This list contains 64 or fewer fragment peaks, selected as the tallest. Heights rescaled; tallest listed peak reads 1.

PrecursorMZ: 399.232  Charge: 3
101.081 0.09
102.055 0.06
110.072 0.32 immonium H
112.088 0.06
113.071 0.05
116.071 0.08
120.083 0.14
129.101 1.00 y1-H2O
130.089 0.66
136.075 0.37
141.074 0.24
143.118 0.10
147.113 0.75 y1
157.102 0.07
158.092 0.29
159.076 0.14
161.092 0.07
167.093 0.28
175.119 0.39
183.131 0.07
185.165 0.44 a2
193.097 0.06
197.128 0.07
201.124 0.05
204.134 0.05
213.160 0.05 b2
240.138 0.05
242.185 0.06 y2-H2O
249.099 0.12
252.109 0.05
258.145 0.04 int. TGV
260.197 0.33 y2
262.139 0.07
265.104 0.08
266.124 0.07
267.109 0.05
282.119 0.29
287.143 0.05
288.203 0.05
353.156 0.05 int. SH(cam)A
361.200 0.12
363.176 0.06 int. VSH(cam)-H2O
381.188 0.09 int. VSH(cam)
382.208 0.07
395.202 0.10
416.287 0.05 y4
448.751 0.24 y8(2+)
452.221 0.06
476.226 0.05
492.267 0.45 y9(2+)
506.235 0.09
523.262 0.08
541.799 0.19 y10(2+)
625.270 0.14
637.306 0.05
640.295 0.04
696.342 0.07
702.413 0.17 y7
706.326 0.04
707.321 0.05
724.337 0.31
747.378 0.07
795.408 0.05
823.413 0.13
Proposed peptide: IVSH(cam)ANTGVLK
Probability correct: 90%
Other contenders: none close
Theoretical neutral mass: 1194.6721 Da | Share of listed intensity explained: 42% | Protein match: Focadhesin (FOCAD, Q5VW36) | Species: Homo sapiens | Order not shown by the fragments: A5-T7, G8-V9

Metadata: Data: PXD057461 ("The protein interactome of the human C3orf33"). Source organism: Homo sapiens. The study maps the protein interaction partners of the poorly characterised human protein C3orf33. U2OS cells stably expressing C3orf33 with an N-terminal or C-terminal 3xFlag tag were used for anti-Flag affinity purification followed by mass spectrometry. Conditions of this sample: strain: U2OS; material: cells; genotype: stable expression of 3xFlag-tagged C3orf33; treatment: anti-Flag affinity purification; medium: DMEM high glucose with 10% FBS; extract: anti-Flag bead eluate (3xFlag peptide competition). Cleaved with trypsin. Acquired on Q Exactive.